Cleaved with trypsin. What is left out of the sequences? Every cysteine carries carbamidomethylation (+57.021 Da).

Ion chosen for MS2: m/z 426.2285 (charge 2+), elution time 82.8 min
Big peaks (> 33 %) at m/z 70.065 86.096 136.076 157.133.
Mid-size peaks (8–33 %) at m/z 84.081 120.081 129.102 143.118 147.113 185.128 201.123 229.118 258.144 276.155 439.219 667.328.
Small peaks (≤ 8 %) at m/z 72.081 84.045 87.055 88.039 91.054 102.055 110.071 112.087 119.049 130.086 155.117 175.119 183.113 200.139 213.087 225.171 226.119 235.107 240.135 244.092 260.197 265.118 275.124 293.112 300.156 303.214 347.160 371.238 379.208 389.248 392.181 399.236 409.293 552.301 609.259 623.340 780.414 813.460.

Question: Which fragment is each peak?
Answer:
147.113  y1 +K
276.155  y2 +E
439.219  y3 +Y
552.301  y4 +L
667.328  y5 +D
780.414  y6 +L
185.128  b2 +AL
300.156  b3 +D
129.102  y1-H2O
130.086  y1-NH3
258.144  y2-H2O
157.133  a2
201.123  LD-CO internal
229.118  LD internal
265.118  YE-CO internal
293.112  YE internal
392.181  DLY internal
84.045  Imm-E-H2O
84.081  Imm-K-NH3
86.096  Imm-L/I
88.039  Imm-D
102.055  Imm-E
136.076  Imm-Y

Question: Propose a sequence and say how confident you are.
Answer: ALDLYEK (prob. 0.99)

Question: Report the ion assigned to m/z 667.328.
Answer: The identity of the m/z 667.328 peak is y5: the last 5 residues (DLYEK), charge 1+.

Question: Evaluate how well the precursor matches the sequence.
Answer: Expected m/z 426.2291; deviation -1.4 ppm.